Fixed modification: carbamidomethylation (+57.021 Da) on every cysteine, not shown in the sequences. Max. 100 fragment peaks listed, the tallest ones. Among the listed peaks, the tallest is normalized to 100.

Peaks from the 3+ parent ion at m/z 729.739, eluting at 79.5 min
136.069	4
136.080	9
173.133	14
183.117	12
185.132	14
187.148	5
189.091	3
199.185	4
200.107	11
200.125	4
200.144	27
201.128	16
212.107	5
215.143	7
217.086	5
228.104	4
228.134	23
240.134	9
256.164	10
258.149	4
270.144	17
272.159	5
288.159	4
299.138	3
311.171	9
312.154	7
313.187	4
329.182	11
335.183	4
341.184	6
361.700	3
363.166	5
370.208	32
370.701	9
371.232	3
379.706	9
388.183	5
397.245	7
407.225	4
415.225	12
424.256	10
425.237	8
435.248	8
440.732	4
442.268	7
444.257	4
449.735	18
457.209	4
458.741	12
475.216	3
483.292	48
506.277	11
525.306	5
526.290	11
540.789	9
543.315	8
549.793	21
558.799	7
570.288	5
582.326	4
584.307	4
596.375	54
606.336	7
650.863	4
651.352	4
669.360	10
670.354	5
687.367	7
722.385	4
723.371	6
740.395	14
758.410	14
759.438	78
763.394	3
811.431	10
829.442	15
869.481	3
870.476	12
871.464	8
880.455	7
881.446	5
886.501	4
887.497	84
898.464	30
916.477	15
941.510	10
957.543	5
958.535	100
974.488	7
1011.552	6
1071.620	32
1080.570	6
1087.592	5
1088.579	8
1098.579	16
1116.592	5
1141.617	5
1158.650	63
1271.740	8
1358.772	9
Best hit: QVTITGSAASISLAQYLINAR(+10)
Conf.: 99%
PTMs: a heavy SILAC label on R21
Share of listed intensity explained: 71%
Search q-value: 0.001
Protein's organism: Homo sapiens
Neutral mass: 2186.195 Da
Order not fixed by the main ion series: Q1-V2, G6-S7, A20-R21
Annotated peaks:
y8	958.535
y7	887.497
y6	759.438
y10	1158.650
y5	596.375
y4	483.292
y3	370.208
y9	1071.620
b10-H2O	898.464
b2	228.134
int(SIS-H2O)	270.144
b12-H2O	1098.579
int(VT)	201.128
b10	916.477
b9	829.442
b8-H2O	740.395
int(LA)	185.132
b8	758.410
y7-NH3	870.476
b5-NH3	526.290
int(AQ)	200.107
b3	329.182
b4-H2O	424.256
b9-H2O	811.431
b7-H2O	669.360
y8-NH3	941.510
y2	256.164
b3-H2O	311.171
y12	1358.772
y11	1271.740
b4-NH3	425.237
b5	543.315
b3-NH3	312.154
b4	442.268
int(TI)	215.143
b7	687.367
b11-H2O	1011.552
int(AQY)	363.166
int(ITG)	272.159
int(TI-CO)	187.148
b5-H2O	525.306
y10-NH3	1141.617
b7-H2O isotope	670.354
b12	1116.592
int(LAQ)	313.187
b6-H2O	582.326
int(SIS)	288.159
y7^2	444.257

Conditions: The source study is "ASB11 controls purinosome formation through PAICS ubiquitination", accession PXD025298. The origin of the sample is Homo sapiens. The study asks how the E3 ligase adaptor ASB11 controls purinosome formation through ubiquitination of the purine synthesis enzyme PAICS. Cells overexpressing ASB11 (heavy SILAC) or an empty vector (light SILAC) were treated with MG132 and mixed, and ubiquitinated peptides were enriched to map ASB11 substrates. Recorded for this sample: material: kidney cells; treatment: proteasome inhibitor MG132; dose: 1 mM; time: 16 hours; medium: SILAC DMEM with 10% dialyzed fetal bovine serum; extract: K-ε-GG ubiquitin remnant peptide enrichment; method: SILAC (heavy Arg10/Lys6 vs light), Orbitrap Elite; silac mix: ASB11 overexpression (heavy) vs empty vector (light). Protease for the digest: trypsin. The technique used to fragment the peptides was HCD.